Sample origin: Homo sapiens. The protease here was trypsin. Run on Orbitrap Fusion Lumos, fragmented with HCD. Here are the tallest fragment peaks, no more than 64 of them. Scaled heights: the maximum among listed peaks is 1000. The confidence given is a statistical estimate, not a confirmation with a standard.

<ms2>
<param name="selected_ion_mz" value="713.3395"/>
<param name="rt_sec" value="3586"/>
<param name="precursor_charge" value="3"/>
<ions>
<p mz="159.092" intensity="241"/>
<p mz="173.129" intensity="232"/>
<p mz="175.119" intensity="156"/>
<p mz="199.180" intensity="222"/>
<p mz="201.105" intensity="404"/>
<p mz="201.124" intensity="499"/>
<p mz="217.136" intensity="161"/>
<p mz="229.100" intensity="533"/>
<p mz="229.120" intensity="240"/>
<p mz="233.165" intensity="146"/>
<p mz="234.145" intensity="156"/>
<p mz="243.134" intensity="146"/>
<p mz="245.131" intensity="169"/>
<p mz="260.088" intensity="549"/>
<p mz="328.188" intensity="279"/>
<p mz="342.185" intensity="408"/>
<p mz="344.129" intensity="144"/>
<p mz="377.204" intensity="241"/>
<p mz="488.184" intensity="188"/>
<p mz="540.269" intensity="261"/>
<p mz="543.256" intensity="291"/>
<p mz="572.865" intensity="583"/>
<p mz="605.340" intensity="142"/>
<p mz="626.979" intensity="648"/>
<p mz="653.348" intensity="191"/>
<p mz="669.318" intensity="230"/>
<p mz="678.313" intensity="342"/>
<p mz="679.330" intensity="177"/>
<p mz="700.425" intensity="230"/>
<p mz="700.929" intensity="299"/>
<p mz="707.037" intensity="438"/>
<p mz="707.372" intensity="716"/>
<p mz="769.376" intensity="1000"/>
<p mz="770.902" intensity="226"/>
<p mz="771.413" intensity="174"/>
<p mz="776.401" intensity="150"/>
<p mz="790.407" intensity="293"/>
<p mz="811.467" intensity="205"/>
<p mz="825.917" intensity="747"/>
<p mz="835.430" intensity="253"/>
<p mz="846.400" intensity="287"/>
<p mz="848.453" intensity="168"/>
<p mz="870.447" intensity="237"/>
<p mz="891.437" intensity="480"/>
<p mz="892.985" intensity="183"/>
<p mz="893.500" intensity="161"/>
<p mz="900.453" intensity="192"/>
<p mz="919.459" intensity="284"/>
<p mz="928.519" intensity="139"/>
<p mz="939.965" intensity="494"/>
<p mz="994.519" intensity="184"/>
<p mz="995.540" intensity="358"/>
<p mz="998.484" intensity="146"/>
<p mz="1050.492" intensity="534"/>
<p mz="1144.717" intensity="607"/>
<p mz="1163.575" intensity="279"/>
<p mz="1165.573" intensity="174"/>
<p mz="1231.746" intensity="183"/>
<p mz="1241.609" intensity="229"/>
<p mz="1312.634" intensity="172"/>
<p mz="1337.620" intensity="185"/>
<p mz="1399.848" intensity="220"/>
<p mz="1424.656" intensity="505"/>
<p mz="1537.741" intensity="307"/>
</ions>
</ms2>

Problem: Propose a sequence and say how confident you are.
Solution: SGDPMILSC(+71.04)LMEHLYTEK, 90%

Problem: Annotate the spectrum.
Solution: [(377.204, "y3"), (540.269, "y4"), (653.348, "y5"), (790.407, "y6"), (919.459, "y7"), (1050.492, "y8"), (1163.575, "y9"), (1337.620, "y10"), (669.318, "y10^2+"), (1424.656, "y11"), (1537.741, "y12"), (769.376, "y12^2+"), (825.917, "y13^2+"), (891.437, "y14^2+"), (939.965, "y15^2+"), (626.979, "y15^3+"), (260.088, "b3"), (488.184, "b5"), (342.185, "int. PMI"), (344.129, "int. DPM"), (543.256, "int. EHLY")]